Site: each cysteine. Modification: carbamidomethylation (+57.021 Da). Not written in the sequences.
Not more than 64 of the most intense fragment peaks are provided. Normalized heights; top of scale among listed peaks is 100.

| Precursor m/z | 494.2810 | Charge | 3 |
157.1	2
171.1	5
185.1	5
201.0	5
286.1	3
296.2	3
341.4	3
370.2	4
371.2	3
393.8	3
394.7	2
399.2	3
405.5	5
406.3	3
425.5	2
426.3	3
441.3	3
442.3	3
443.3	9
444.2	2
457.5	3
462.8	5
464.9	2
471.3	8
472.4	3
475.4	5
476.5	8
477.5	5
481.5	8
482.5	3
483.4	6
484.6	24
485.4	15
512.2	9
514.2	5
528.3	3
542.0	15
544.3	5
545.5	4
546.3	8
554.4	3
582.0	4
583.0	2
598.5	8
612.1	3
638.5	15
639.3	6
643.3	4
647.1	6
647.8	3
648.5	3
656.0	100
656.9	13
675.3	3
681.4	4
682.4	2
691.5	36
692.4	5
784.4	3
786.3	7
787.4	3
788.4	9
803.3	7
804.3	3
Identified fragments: y13++ at 656.0; y14++ at 691.5; y11++ at 542.0; y12++ at 598.5; y5 at 471.3; b2 at 171.1; y7 at 681.4; b3 at 286.1; y5 isotope at 472.4; b4 at 399.2; y7 isotope at 682.4
Candidate peptides:
1. VADLSADKPLPVAGK: 99%
Modified residues: none
Elemental formula: C66H113N17O21
Calculated mass: 1479.8297 Da
Precursor mass error: -5.7 ppm
Bond coverage: 6 of 14
Order not fixed by the main ion series: S5-K8, P9-L10, P11-K15

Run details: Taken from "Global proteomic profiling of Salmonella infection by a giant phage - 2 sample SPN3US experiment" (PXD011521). Proteins were subjected to digestion with trypsin. The mass spectrometer was LTQ Orbitrap Velos. Fragment m/z values are accurate only to about 0.5.